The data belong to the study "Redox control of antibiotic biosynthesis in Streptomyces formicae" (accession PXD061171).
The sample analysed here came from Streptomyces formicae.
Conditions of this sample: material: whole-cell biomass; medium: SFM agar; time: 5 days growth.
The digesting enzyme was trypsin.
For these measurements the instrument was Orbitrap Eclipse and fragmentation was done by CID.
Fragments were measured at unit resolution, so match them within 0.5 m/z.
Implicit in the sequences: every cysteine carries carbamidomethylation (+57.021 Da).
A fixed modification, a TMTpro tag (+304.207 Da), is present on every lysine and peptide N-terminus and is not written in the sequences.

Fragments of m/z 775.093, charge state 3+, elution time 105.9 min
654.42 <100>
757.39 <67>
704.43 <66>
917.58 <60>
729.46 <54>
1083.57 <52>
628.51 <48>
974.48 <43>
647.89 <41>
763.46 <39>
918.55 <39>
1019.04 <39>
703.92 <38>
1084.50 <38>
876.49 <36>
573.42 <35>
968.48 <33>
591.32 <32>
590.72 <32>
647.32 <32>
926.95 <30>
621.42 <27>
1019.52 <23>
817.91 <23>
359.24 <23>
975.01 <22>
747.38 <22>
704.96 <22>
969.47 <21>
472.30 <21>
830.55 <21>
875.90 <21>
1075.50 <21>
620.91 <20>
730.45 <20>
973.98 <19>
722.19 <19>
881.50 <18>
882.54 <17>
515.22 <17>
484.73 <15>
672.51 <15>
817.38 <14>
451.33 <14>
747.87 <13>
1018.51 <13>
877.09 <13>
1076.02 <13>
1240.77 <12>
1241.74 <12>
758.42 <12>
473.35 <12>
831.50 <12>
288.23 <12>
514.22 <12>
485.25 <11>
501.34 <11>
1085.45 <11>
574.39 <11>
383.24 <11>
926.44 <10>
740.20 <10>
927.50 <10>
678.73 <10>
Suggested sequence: DAACFVDPLLSTGVTLALR, firm
Mods: only the fixed ones
Formula: C97[13C]7H172N24[15N]2O31S
Bonds covered: 12 of 18
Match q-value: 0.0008
Observed mass: 2322.257 Da
Assignments: 288.23: y2; 359.24: y3; 472.30: y4; 573.42: y5; 574.39: y5+i; 620.91: y12(2+); 647.32: b9(2+); 672.51: y6; 678.73: y13(2+); 703.92: b10(2+); 729.46: y7; 730.45: y7+i; 747.38: b11(2+); 817.38: b13-H2O(2+); 830.55: y8; 831.50: y8+i; 875.90: b14(2+); 881.50: y16(2+); 917.58: y9; 918.55: y9+i; 926.95: b15(2+); 968.48: b6; 969.47: b6+i; 973.98: b16-H2O(2+); 1019.04: b17(2+); 1083.57: b7; 1084.50: b7+i; 1240.77: y12; 1241.74: y12+i